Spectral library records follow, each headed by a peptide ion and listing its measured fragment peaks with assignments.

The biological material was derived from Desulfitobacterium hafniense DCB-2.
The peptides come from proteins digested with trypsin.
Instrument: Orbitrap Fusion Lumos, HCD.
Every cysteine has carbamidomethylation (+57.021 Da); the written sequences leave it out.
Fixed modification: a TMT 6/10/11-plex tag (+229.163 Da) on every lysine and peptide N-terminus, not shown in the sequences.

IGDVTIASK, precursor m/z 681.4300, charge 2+
173.151	10	?
175.120	17	?
178.248	16	?
178.254	100	?
230.172	95	tag ion
280.222	8	?
315.262	11	a1
337.244	14	?
343.257	12	b1
351.242	15	?
376.279	22	y1
443.321	11	?
450.293	25	?
463.312	28	y2
464.291	42	?
471.271	8	?
473.288	9	?
515.307	68	b3
520.832	9	?
534.351	22	y3
556.355	12	?
614.376	16	b4
647.434	12	y4
656.393	24	?
676.065	8	?
712.937	10	?
715.424	38	b5
748.483	21	y5
800.513	11	a6
828.509	17	b6
847.551	20	y6
899.547	14	b7
935.029	10	?
984.519	11	?
1019.602	23	y8
1099.615	9	?
1132.680	11	?
1203.725	31	?
1206.733	22	?
1323.700	8	?
Confidence in the match: high, 99%

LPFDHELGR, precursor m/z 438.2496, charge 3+
110.072	79	imm H
116.072	4	?
120.082	3	imm F
158.094	13	y1-NH3
172.110	5	?
175.121	22	y1
215.116	16	y2-NH3
215.141	8	?
217.135	7	?
225.100	4	int(DH-CO)
230.172	41	tag ion
232.142	13	y2
236.069	4	?
239.116	5	int(HE-CO)
249.100	3	int(HE-H2O)
253.095	9	int(DH)
267.111	9	int(HE)
288.159	4	?
306.169	14	y5^2
315.262	28	a1
328.201	6	y3-NH3
343.258	100	b1
345.228	46	y3
360.159	6	int(PFD)
362.186	3	?
382.139	5	int(DHE)
397.235	10	?
411.233	4	b5-H2O^2
420.238	6	b5^2
440.311	6	b2
456.261	13	y4-H2O
474.271	54	y4
559.386	7	a3
587.381	11	b3
611.331	25	y5
630.423	4	?
702.408	56	b4
726.358	11	y6
873.428	5	y7
970.481	3	y8
Confidence in the match: high, 99%

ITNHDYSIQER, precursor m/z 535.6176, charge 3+
110.072	81	imm H
136.077	6	imm Y
158.094	7	y1-NH3
173.130	4	?
175.121	27	y1
230.173	13	tag ion
251.105	8	int(YS)
253.096	9	int(HD)
287.138	4	y2-NH3
304.165	5	y2
315.263	9	a1
325.698	25	?
334.212	12	?
339.696	20	b4-NH3^2
343.258	16	b1
348.123	4	int(DYS-H2O)
348.209	16	b4^2
361.217	8	?
366.133	4	int(DYS)
369.731	12	?
397.187	8	?
397.210	21	b5-NH3^2
398.171	6	?
405.724	54	b5^2
415.198	9	y3-NH3
432.225	13	y3
444.307	25	b2
461.334	10	?
514.325	7	?
521.767	9	b7-H2O^2
530.277	4	?
530.356	19	a3
540.341	10	b3-H2O
545.310	17	y4
558.351	100	b3
632.342	50	y5
777.397	4	y6-H2O
795.407	66	y6
892.424	5	y7-H2O
910.435	44	y7
Confidence in the match: high, 99%

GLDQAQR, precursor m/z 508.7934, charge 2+
110.072	18	?
116.071	11	?
158.093	14	y1-NH3
158.119	7	?
175.120	70	y1
178.253	27	?
199.109	16	?
227.104	12	?
230.172	29	tag ion
268.142	9	?
269.126	14	?
286.153	13	y2-NH3
287.194	25	b1
304.163	26	?
358.268	16	?
372.283	10	a2
374.217	7	y3
386.263	26	?
400.279	25	b2
418.289	17	?
443.321	7	?
484.266	11	y4-H2O
485.250	13	y4-NH3
490.740	7	?
495.329	11	?
502.276	100	y4
515.306	87	b3
523.323	13	?
532.333	11	?
571.299	10	?
617.304	25	y5
643.366	35	b4
676.293	7	?
686.408	7	a5
714.402	13	b5
777.341	15	?
858.446	13	?
859.448	23	?
862.455	19	?
906.385	7	?
Confidence in the match: high, 99%

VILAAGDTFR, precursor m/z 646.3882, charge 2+
120.082	26	imm F
136.077	7	?
158.094	15	y1-NH3
175.120	48	y1
176.161	6	?
178.253	24	?
188.161	7	?
190.099	9	?
221.130	17	int(TF-CO)
227.177	6	int(IL)
230.172	100	tag ion
244.095	5	int(AGD)
249.125	6	int(TF)
301.246	40	a1
305.163	15	y2-NH3
315.132	6	int(AAGD)
322.190	10	y2
329.241	68	b1
379.212	10	?
406.212	6	y3-NH3
414.331	8	a2
423.238	86	y3
442.327	53	b2
555.411	35	b3
626.449	36	b4
666.325	11	y6
697.486	17	b5
700.356	6	?
737.363	22	y7
754.508	7	b6
813.440	6	?
850.447	30	y8
869.536	39	b7
963.532	50	y9
970.583	8	b8
1062.601	18	?
1133.638	42	?
1134.637	43	?
1136.648	36	?
1137.646	36	?
Confidence in the match: high, 99%